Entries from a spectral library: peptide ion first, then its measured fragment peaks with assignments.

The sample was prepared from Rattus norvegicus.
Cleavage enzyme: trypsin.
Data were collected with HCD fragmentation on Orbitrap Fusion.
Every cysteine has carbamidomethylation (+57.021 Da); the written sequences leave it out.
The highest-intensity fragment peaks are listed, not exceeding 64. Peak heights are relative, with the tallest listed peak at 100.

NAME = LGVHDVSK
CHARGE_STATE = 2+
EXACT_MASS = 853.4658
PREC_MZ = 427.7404
#	m/z	Height	ion
1	110.072	12	H immonium
2	120.081	23
3	127.087	10
4	129.102	91	y1-H2O
5	130.086	12	y1-NH3
6	136.076	69
7	143.118	10	a2
8	147.113	24	y1
9	155.082	11
10	157.133	100
11	171.076	12
12	171.113	11	b2
13	175.120	9
14	181.096	24
15	185.128	56
16	185.164	24
17	193.097	14
18	211.143	16
19	213.159	30
20	226.119	8
21	239.140	8
22	244.130	14
23	253.093	7
24	279.145	15
25	284.197	23
26	285.119	10
27	293.156	15	y5 2+
28	297.120	12
29	318.663	14
30	323.135	18
31	329.145	11
32	335.695	7
33	340.159	7
34	341.145	10
35	342.141	12
36	342.196	18
37	342.690	16	y6 2+
38	352.163	8
39	358.172	14
40	364.181	19
41	371.197	30	y7 2+
42	410.204	30
43	440.215	8
44	442.233	10
45	448.237	13	y4
46	457.240	10
47	489.242	7
48	522.269	11	b5
49	553.304	9
50	557.293	7
51	561.360	13
52	570.322	17
53	585.294	23	y5
54	588.315	7
55	614.308	10
56	669.395	16
57	670.383	15
58	672.396	7
59	673.397	10
60	683.379	9
61	684.370	9	y6
62	694.325	11
63	727.357	11
64	741.386	23	y7
How sure: very high, 99%

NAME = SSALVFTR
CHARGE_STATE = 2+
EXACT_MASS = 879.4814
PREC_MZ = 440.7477
#	m/z	Height	ion
1	110.071	2
2	120.081	16	F immonium
3	124.039	8
4	129.066	13
5	129.102	4
6	131.082	4	SA-CO internal
7	133.044	4
8	136.076	4
9	141.066	3	SA-H2O internal
10	141.103	2
11	147.076	34	a2
12	157.061	29	b2-H2O
13	157.134	14	AL-CO internal
14	158.093	4	y1-NH3
15	159.077	4	SA internal
16	175.071	24	b2
17	175.119	23	y1
18	183.077	8
19	183.113	4
20	185.128	9	AL internal
21	185.164	8	LV-CO internal
22	188.037	3
23	201.124	9
24	205.064	3
25	213.160	5	LV internal
26	228.098	56	b3-H2O
27	230.129	15
28	246.108	28	b3
29	258.123	8
30	259.140	5	y2-NH3
31	272.162	3	SAL internal
32	274.188	27
33	274.222	2
34	276.167	7	y2
35	318.198	4	y5 2+
36	331.199	7	a4
37	341.182	3	b4-H2O
38	359.193	8	b4
39	360.182	5
40	383.686	4
41	392.203	5
42	406.208	6	y3-NH3
43	408.724	4
44	423.236	58	y3
45	476.246	5
46	506.272	6
47	522.303	100	y4
48	575.354	3
49	607.249	10
50	619.347	3
51	622.292	7
52	623.312	12
53	635.387	66	y5
54	650.325	2
55	651.327	7
56	653.302	3
57	668.343	7
58	669.333	4
59	676.381	12
60	706.425	68	y6
61	719.348	4
62	775.442	4	y7-H2O
63	783.405	6
64	793.459	7	y7
How sure: very high, 99%

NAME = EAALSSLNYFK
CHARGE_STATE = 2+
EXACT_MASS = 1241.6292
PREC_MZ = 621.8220
#	m/z	Height	ion
1	120.080	7	F immonium
2	129.102	6	y1-H2O
3	130.086	4	y1-NH3
4	136.075	6	Y immonium
5	141.102	4
6	147.113	10	y1
7	155.081	14
8	157.134	12	AL-CO internal
9	169.097	10
10	169.133	7
11	171.075	5
12	173.092	28	a2
13	173.129	3	LS-CO internal
14	183.055	8
15	183.076	12	b2-H2O
16	185.128	3	AL internal
17	185.164	6
18	197.128	5
19	201.087	29	b2
20	201.123	5	LS internal
21	215.138	7
22	226.119	12
23	228.134	3	LN internal
24	240.134	13
25	254.113	11	b3-H2O
26	269.111	4
27	272.124	28	b3
28	273.122	4
29	294.179	12	y2
30	310.212	3
31	315.167	4	SLN internal
32	339.202	8
33	354.176	10
34	367.196	4	b4-H2O
35	383.153	4
36	396.184	4
37	423.196	4
38	424.180	4
39	436.179	4
40	441.207	10
41	457.245	9	y3
42	500.288	4
43	500.787	5
44	537.269	4
45	565.258	7
46	571.286	11	y4
47	603.326	5
48	604.280	6
49	605.256	10
50	645.362	3
51	684.374	11	y5
52	716.410	5
53	717.404	4
54	771.403	33	y6
55	799.460	5
56	822.414	5
57	840.429	4	y7-H2O
58	841.418	3
59	858.434	100	y7
60	869.442	4
61	971.516	26	y8
62	1000.555	5
63	1042.555	24	y9
64	1060.511	4
How sure: very high, 99%